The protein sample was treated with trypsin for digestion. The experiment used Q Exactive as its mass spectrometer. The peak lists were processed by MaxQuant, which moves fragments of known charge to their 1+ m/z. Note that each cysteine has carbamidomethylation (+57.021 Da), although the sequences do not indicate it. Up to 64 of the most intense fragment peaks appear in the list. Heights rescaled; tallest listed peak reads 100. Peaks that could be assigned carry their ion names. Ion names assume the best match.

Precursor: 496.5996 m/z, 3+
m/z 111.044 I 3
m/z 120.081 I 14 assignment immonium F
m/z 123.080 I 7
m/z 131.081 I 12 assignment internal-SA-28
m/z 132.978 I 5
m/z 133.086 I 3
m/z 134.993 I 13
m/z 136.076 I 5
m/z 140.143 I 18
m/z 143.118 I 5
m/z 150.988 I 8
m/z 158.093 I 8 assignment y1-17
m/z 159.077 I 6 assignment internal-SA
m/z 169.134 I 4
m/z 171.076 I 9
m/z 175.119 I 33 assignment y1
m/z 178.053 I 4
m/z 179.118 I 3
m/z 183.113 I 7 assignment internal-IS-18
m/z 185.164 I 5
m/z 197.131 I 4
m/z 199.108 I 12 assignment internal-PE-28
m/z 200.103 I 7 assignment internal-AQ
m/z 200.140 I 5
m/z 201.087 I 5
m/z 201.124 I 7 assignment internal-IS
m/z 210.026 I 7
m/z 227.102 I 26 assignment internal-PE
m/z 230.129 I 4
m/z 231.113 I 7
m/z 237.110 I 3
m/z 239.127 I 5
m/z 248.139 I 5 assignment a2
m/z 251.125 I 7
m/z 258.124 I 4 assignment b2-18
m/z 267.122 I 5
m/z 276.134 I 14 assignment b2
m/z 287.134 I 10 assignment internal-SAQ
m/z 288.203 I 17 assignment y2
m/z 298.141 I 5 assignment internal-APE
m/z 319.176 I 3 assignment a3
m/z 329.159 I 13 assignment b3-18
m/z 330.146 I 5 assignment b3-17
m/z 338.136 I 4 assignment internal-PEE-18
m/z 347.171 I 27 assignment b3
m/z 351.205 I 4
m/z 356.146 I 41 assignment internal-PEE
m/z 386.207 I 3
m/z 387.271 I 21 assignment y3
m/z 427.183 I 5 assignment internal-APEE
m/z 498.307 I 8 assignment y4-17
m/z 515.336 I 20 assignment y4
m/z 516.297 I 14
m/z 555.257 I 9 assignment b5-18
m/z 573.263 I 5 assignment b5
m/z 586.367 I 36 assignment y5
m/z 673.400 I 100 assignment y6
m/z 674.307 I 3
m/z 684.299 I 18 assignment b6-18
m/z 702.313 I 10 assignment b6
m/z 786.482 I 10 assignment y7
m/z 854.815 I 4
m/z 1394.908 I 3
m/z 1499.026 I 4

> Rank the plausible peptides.
QFAPEEISAQVLR
Estimated confidence: secure, 99%

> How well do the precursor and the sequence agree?
m/z (calc) = 496.5999; error = -0.7 ppm.

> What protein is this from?
Chaperone protein dnaK2 (dnaK2, P50021), residues 108 to 120; it is shared, with other genes numbering 1.

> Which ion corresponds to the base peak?
The identity of the m/z 673.400 peak is y6: the last 6 residues (SAQVLR), charge 1+.